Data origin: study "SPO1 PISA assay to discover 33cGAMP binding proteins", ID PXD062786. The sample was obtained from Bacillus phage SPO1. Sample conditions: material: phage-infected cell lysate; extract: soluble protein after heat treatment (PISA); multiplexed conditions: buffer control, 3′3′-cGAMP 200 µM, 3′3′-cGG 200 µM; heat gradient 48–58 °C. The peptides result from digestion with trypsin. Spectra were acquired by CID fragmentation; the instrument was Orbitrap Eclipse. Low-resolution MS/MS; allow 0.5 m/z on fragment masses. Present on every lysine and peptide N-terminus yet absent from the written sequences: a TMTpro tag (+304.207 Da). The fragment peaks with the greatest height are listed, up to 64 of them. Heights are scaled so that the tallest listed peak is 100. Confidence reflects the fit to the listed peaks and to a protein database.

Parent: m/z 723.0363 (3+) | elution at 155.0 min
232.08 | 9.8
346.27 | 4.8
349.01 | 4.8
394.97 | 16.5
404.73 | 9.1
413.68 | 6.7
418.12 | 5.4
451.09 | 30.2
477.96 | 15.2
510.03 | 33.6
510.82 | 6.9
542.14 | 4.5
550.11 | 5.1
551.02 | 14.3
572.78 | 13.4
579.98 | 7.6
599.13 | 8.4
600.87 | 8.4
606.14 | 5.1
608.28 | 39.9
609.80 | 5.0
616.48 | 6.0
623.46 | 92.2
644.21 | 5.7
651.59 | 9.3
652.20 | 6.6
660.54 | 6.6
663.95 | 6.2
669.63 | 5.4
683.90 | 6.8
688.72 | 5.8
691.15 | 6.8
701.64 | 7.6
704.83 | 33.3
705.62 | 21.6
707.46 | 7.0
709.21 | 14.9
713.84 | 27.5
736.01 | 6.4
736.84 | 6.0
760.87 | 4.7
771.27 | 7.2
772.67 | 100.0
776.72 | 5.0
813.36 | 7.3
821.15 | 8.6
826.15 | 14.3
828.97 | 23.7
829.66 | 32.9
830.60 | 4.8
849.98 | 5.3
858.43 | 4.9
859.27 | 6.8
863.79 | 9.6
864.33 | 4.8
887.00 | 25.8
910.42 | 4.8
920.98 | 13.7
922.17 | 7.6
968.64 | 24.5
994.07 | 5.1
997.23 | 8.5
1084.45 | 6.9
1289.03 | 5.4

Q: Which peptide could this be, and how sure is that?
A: AYSTVEQYGQLLDYGR (confidence 99%)

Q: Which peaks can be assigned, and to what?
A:
y2 232.08
y3 394.97
y4 510.03
y5-NH3 606.14
b3-H2O 608.28
b8^2 or y5 623.46
b9^2 652.20
b4-H2O 709.21
y6 736.01
y13^2 771.27
b11^2 772.67
b5 826.15
b12^2 829.66
y7 864.33
b13^2 887.00
b14^2 968.64
b15^2 997.23
y9 1084.45

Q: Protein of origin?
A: Gp6.1 (6.1, B6V2N7), residues 72 to 87.

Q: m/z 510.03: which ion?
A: The m/z 510.03 peak is y4, meaning the last 4 residues (DYGR), charge 1+.

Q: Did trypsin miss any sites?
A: Zero.

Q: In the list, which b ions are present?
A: b5, b9, b11, b12, b13, b14 and b15.